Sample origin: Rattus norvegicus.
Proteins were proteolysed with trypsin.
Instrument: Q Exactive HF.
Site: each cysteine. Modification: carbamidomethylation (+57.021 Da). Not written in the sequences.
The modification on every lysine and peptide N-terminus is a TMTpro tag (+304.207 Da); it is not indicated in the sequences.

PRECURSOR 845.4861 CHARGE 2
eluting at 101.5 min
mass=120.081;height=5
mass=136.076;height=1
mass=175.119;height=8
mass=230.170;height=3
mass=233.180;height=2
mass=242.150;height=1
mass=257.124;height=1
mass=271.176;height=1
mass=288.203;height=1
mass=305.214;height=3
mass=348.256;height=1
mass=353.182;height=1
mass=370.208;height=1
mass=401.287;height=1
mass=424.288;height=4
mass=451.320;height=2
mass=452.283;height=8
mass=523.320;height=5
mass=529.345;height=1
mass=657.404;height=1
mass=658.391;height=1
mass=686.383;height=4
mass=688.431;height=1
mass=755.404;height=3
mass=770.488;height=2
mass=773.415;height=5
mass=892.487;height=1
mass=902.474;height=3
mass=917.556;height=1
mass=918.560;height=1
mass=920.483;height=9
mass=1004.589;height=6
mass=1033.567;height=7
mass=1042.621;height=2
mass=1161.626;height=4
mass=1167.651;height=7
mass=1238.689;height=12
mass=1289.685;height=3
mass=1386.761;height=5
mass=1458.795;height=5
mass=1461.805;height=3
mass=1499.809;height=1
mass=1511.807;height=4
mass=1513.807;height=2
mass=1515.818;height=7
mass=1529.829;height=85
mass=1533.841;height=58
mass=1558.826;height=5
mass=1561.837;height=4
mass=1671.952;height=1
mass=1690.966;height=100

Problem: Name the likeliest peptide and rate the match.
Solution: FAYSFLQQLIR
Estimated confidence: 99%

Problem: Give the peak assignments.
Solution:
1238.689: y10
920.483: b5
452.283: b1
175.119: y1
1033.567: b6
1167.651: y9
1004.589: y8
773.415: b4
523.320: b2
120.081: immonium F
686.383: b3
424.288: a1
1161.626: b7
305.214: intact tag
902.474: b5-H2O
1289.685: b8
755.404: b4-H2O
770.488: y6
918.560: y7 isotope
271.176: y2-NH3
658.391: a3
917.556: y7
529.345: y4
288.203: y2
370.208: int(LQQ)
401.287: y3
136.076: immonium Y
892.487: a5
657.404: y5

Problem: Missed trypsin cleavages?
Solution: The peptide contains none.

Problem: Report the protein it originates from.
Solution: Ryanodine receptor 2 (Ryr2, B0LPN4), residues 2913 to 2923.

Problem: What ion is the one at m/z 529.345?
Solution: m/z 529.345 = y4; the last 4 residues (QLIR), charge 1+.

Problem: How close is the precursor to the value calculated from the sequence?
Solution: Using the theoretical m/z of 845.4860, one obtains an error of +0.1 ppm.